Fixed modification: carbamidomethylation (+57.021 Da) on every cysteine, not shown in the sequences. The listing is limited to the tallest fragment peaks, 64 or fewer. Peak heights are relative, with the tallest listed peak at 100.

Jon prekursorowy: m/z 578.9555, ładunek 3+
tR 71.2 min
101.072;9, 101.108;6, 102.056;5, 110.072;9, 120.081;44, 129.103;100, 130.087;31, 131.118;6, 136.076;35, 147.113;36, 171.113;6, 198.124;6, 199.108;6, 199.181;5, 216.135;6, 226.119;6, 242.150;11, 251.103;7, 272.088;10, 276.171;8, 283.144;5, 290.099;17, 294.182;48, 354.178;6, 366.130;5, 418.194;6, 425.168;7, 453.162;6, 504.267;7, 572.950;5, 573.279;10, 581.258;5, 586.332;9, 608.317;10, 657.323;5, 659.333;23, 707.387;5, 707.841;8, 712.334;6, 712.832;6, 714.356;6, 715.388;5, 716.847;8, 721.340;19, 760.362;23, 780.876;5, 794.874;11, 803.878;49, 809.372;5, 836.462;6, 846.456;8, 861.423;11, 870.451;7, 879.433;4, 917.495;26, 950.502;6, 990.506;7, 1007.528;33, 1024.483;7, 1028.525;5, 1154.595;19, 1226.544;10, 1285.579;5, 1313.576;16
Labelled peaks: {"y1": 147.11, "y2": 294.18, "y7": 836.46, "y8": 950.50, "y9": 1007.53, "y9++": 504.27, "y10": 1154.60, "y11++": 659.33, "y12++": 716.85, "y13++": 760.36, "y14++": 803.88, "b2": 216.14, "b4": 418.19, "b5": 581.26, "b13++": 721.34, "b14++": 794.87, "y1-H2O": 129.10, "y1-NH3": 130.09, "y2-H2O": 276.17, "y9-NH3": 990.51, "y12-H2O++": 707.84, "b2-H2O": 198.12, "b2-NH3": 199.11, "b13-H2O++": 712.33, "b13-NH3++": 712.83, "a1": 101.11, "precursor-H2O+++": 572.95, "precursor-NH3+++": 573.28, "int. SSD-H2O": 272.09, "int. SSD": 290.10, "int. SDY": 366.13, "int. SSDY": 453.16, "E immonium": 102.06, "F immonium": 120.08, "Y immonium": 136.08}
What it could be:
* KSSDYFGNGRVTEFK: almost certain
Modifications: none
Molecular formula: C77H115N21O25
Monoisotopic mass: 1733.8373 Da
Matched intensity: 74%
Backbone bonds with an ion: 10 of 14
Observed mass: 1733.845 Da

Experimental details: Derived from Homo sapiens. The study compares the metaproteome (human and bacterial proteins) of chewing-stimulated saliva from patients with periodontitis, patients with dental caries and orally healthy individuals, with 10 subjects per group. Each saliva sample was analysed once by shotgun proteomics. Sample conditions: material: stimulated saliva; extract: LysC and trypsin digest; method: nano-LC C18 reversed phase, Q Exactive HF, top12 DDA HCD. Spectra were acquired by HCD fragmentation.